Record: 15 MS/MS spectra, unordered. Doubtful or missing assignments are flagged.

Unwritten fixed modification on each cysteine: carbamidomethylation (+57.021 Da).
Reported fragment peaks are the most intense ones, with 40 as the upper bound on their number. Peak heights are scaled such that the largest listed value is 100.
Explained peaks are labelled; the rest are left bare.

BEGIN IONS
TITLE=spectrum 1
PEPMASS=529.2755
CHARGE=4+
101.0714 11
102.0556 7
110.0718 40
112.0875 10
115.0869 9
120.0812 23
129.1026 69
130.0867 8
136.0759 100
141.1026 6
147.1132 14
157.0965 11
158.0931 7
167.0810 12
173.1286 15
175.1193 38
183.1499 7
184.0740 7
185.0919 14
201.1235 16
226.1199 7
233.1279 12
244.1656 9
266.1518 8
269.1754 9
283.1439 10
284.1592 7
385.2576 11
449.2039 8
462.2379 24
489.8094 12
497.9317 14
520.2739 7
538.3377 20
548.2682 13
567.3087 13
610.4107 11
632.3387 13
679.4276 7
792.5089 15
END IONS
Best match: unassigned

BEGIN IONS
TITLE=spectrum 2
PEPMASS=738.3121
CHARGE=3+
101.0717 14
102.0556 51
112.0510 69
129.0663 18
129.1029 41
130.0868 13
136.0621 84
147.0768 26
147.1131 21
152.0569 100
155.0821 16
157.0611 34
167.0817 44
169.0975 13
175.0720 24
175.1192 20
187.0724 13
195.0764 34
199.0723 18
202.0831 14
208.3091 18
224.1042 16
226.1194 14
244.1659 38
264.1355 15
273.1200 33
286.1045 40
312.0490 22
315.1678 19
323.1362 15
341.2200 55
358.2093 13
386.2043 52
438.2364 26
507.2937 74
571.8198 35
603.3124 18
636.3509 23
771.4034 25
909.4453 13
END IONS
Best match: not identified

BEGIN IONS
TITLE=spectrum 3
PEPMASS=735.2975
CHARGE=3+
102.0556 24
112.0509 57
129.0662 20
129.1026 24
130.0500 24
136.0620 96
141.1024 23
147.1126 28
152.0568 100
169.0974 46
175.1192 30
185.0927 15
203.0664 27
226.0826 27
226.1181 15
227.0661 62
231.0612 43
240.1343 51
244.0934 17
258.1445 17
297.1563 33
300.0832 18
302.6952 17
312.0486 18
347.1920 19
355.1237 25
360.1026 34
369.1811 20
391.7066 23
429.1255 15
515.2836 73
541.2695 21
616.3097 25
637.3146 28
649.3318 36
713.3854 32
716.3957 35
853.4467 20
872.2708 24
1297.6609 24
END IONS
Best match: unidentified

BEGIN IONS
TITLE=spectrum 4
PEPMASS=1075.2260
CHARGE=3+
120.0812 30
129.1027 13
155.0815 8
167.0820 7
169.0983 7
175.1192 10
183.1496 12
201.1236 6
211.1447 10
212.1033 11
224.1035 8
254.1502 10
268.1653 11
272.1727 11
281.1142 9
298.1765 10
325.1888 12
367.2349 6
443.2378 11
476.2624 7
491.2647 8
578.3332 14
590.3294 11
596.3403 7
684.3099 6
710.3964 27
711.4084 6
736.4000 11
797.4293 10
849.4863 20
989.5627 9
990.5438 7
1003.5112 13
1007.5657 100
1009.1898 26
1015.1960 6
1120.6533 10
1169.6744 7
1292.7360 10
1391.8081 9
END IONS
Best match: not identified

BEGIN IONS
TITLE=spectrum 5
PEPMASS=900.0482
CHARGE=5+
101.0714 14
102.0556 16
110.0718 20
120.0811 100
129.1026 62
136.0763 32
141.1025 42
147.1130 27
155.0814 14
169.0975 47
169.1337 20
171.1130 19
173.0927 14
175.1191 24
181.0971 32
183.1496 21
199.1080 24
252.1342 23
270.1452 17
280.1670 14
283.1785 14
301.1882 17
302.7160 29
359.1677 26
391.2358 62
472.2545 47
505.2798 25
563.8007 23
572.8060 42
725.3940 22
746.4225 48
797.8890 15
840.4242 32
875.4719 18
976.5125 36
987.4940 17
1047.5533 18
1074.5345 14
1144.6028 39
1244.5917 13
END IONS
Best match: not identified

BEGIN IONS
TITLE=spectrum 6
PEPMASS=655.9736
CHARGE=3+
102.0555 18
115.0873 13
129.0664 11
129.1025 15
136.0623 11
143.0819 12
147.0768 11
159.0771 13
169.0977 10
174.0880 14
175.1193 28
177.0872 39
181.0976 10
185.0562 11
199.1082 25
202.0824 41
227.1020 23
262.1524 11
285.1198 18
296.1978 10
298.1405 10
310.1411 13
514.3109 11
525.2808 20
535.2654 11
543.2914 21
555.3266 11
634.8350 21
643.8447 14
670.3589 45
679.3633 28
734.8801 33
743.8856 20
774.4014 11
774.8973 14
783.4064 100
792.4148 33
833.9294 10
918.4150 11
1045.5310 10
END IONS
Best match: unidentified

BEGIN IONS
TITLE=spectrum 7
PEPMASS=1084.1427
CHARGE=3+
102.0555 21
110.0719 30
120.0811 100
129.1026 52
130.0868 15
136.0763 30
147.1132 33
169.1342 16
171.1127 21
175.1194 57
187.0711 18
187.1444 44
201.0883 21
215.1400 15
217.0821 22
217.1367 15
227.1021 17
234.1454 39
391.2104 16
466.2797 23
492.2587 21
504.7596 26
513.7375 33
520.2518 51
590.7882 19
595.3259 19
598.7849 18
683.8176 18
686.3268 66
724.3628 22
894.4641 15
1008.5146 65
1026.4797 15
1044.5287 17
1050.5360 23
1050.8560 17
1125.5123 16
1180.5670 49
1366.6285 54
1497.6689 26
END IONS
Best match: unassigned

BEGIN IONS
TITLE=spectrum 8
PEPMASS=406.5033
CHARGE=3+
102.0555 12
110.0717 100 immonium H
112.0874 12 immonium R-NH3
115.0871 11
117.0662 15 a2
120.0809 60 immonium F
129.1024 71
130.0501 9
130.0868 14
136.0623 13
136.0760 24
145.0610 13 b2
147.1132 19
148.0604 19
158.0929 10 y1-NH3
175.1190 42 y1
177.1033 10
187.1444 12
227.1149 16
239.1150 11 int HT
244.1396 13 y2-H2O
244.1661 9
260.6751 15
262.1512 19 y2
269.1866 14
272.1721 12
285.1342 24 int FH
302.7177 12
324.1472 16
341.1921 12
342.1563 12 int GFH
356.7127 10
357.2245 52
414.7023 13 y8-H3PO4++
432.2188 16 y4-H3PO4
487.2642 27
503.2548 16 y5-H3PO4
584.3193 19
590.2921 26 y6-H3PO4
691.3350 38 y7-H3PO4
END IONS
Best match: SGFHTSAS[+79.9663]TSR [0.60]; SGFHTSAST[+79.9663]SR [0.25]; SGFHTSASTS[+79.9663]R [0.15]

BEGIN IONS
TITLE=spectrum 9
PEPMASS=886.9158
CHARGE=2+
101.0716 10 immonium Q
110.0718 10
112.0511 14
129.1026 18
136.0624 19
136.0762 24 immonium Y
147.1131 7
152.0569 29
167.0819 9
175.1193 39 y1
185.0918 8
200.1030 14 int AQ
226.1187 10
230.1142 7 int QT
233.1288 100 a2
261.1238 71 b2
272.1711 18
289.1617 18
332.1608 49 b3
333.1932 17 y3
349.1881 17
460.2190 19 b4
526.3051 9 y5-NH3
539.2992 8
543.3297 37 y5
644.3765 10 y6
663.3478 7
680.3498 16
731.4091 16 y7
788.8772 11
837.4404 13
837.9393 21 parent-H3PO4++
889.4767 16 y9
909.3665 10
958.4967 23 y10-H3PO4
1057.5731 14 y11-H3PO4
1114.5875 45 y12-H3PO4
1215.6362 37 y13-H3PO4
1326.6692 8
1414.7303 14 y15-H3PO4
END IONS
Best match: PYAQTGVS[+79.9663]GTSTPIGTR [0.98]
Mods: phosphorylation on S8
Error: +1.6 ppm

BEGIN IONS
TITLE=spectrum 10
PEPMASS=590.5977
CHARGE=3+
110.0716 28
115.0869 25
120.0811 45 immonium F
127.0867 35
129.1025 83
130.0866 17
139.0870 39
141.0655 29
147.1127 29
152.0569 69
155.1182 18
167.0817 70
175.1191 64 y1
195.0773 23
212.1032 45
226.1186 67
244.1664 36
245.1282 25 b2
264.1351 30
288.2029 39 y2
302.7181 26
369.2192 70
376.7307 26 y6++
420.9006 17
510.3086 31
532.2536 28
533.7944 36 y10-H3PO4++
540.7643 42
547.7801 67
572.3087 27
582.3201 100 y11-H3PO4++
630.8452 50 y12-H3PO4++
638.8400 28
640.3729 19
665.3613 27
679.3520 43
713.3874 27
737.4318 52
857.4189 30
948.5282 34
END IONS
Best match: FPS[+79.9663]PPSSAS[+79.9663]PNRPLR [0.45]; FPS[+79.9663]PPS[+79.9663]SASPNRPLR [0.30]; FPS[+79.9663]PPSS[+79.9663]ASPNRPLR [0.25]

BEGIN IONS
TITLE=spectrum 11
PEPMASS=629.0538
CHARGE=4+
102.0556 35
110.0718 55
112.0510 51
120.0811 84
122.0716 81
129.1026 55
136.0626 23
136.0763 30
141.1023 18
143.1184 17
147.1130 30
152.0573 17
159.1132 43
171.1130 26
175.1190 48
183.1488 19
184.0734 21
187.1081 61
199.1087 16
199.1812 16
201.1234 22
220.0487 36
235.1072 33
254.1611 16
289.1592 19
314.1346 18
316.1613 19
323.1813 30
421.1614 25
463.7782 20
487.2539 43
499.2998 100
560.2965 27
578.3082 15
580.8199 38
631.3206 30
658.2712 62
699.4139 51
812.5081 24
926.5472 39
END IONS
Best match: no confident match

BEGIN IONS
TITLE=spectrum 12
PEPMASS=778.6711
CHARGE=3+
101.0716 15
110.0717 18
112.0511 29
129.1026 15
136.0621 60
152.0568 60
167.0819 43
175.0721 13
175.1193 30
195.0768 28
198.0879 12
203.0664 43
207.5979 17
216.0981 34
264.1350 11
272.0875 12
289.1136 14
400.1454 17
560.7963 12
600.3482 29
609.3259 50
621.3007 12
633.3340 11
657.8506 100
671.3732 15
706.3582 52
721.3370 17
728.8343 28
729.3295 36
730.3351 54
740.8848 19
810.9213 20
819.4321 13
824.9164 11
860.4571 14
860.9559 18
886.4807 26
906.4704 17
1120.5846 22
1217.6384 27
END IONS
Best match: none found

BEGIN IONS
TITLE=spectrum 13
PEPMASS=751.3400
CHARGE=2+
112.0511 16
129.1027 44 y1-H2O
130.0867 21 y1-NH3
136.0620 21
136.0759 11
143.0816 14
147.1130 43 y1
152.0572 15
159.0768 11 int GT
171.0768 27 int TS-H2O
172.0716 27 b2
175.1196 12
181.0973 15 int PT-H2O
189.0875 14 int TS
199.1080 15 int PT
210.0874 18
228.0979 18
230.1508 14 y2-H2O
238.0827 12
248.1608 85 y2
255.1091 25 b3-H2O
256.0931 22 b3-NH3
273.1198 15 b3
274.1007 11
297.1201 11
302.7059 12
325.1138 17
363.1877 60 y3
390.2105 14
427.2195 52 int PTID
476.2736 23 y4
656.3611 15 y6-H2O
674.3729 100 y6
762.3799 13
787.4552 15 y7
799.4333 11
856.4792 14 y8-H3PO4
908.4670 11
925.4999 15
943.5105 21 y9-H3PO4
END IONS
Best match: NGTSTSS[+79.9663]LPTIDTK [0.80]; NGTSTS[+79.9663]SLPTIDTK [0.15]

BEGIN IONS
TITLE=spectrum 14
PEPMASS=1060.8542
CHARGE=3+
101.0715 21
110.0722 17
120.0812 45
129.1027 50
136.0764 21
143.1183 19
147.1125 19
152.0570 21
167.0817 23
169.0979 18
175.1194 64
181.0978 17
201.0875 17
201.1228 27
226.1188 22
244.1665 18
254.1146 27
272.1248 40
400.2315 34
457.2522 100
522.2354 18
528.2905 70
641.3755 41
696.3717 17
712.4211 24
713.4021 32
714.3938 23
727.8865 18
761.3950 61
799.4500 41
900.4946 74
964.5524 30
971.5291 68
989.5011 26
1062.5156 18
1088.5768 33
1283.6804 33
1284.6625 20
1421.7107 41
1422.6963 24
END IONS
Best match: no peptide assigned

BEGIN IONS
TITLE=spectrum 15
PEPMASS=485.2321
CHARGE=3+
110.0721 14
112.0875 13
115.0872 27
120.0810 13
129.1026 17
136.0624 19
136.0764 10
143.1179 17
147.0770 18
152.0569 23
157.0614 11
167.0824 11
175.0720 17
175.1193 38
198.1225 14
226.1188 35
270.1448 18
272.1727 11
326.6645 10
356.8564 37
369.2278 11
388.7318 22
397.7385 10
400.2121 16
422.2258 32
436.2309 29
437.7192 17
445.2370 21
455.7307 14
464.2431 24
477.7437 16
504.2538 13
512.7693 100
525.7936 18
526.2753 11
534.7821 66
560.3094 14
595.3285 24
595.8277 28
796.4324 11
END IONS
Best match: no peptide assigned

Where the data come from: This one is from Neurospora crassa. The study asks how Neurospora crassa changes protein phosphorylation in the first minutes after sensing plant cell wall-related sugars. Sucrose-grown wild-type mycelium was starved briefly, then shifted for 2 min to D-galacturonic acid plus L-rhamnose, D-glucose, D-xylose, cellobiose or glucomannodextrins, or kept for 1 h without carbon, with 4 biological replicates. Global proteome and IMAC-enriched phosphoproteome were measured label-free. The experiment used Q Exactive as its mass spectrometer.